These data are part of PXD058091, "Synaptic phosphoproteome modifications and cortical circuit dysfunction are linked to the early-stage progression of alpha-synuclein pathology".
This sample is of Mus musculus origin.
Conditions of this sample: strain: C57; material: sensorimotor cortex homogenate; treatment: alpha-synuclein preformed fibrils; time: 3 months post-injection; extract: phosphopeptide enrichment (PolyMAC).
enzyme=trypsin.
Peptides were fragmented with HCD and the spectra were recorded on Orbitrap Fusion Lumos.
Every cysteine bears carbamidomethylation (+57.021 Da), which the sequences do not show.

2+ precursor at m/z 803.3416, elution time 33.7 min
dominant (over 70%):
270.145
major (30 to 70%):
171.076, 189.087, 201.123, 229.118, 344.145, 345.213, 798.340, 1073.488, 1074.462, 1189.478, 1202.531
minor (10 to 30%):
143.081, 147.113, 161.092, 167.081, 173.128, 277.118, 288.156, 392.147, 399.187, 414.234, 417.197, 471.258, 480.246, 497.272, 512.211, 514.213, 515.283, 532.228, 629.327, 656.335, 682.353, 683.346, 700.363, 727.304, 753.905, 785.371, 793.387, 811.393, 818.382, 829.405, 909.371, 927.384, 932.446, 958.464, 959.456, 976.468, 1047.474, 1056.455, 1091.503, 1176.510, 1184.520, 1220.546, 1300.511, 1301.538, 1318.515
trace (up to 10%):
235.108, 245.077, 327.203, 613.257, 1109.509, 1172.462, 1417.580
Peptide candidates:
#1 STVEDFEANTS[Phospho]PTK - confident
Modifications: phosphorylation on S11; Molecular formula: C64H101N16O30P; Theoretical neutral mass: 1604.6607 Da; Bonds covered: 11 of 13; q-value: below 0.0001; Protein: Protein FAM171B (Fam171b, Q14CH0); Residues: 782-795; Organism: Mus musculus; Measured neutral mass: 1604.669 Da
Peak labels: [(147.113, "y1"), (345.213, "y3"), (512.211, "y4"), (613.257, "y5"), (727.304, "y6"), (798.340, "y7"), (927.384, "y8"), (1074.462, "y9"), (1189.478, "y10"), (1318.515, "y11"), (1417.580, "y12"), (189.087, "b2"), (288.156, "b3"), (417.197, "b4"), (532.228, "b5"), (327.203, "y3-H2O"), (414.234, "y4-H3PO4"), (515.283, "y5-H3PO4"), (629.327, "y6-H3PO4"), (700.363, "y7-H3PO4"), (829.405, "y8-H3PO4"), (909.371, "y8-H2O"), (976.468, "y9-H3PO4"), (1091.503, "y10-H3PO4"), (1172.462, "y10-NH3"), (1220.546, "y11-H3PO4"), (1300.511, "y11-H2O"), (171.076, "b2-H2O"), (270.145, "b3-H2O"), (399.187, "b4-H2O"), (514.213, "b5-H2O"), (161.092, "a2"), (173.128, "internal-TV-CO"), (201.123, "internal-TV"), (229.118, "internal-VE"), (245.077, "internal-ED"), (277.118, "internal-FE"), (344.145, "internal-VED"), (392.147, "internal-EDF")]